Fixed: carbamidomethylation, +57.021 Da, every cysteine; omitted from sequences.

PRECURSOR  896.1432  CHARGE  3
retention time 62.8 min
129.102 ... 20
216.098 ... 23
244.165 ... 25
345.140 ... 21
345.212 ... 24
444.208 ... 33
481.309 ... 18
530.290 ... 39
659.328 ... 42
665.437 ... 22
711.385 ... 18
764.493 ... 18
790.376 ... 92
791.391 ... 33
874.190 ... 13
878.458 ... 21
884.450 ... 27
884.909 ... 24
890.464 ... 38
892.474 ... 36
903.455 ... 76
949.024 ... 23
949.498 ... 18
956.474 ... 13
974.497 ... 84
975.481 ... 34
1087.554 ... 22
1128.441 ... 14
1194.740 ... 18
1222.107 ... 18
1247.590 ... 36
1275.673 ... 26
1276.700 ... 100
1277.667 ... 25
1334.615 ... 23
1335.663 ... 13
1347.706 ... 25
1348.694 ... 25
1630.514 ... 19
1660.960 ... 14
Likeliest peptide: VKGPVIGIDLGTTTSCLAIMEGQTPK 90%
Modified residues: only the fixed ones
Precursor error: -0.1 ppm
Share of listed intensity explained: 55%
What each peak is: 244.17 [y2]; 345.21 [y3]; 530.29 [y5]; 659.33 [y6]; 790.38 [y7]; 903.46 [y8]; 974.50 [y9]; 1087.55 [y10]; 1247.59 [y11]; 1334.62 [y12]; 481.31 [b5]; 764.49 [b8]; 892.47 [b18(2+)]; 949.02 [b19(2+)]; 1222.11 [b24(2+)]; 129.10 [y1-H2O]; 956.47 [y9-H2O]; 711.39 [b15-H2O(2+)]; 890.46 [p-NH3(3+)]

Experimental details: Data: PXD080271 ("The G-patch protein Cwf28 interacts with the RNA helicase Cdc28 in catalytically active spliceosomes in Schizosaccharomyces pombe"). Taxon: Schizosaccharomyces pombe. The sample: strain: h- cwf28-TAP::KanMX4; genotype: Cwf28 C-terminally TAP-tagged; material: tandem affinity purification eluate from cells; treatment: bait: Cwf28-TAP; medium: YE + 5S, 32 °C; extract: tandem affinity purification, tryptic digest. Proteolysis: trypsin. The mass spectrometer used was LTQ Orbitrap Elite, with HCD as the fragmentation method.